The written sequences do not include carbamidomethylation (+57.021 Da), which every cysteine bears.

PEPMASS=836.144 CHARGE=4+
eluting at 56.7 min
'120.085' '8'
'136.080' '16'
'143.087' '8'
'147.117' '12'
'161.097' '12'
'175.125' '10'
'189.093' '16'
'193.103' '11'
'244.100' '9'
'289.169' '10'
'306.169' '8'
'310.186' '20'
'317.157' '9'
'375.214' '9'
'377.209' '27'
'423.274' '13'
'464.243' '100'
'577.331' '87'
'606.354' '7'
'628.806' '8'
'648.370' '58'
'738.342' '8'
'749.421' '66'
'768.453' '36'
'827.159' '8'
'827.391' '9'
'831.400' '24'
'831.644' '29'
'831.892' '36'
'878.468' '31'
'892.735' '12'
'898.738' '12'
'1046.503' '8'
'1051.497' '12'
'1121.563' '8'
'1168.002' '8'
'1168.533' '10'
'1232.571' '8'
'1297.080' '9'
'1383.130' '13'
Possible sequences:
#1 (+42.01)-VYDRETGKPKGYGFCEYQDQETALSAMR - 60%
Neutral mass: 3340.547 Da
What each peak is: 120.085 [immonium F], 136.080 [immonium Y], 289.169 [y5++], 306.169 [y2], 375.214 [y7++], 377.209 [y3], 464.243 [y4], 577.331 [y5], 648.370 [y6], 749.421 [y7], 831.644 [p-H2O++++], 831.892 [p-NH3++++], 878.468 [y8], 898.738 [b22+++], 1168.533 [b19++], 1232.571 [b20++], 1297.080 [b21++], 1383.130 [b23++]

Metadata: The sample comes from Homo sapiens. Fragmentation was carried out by HCD.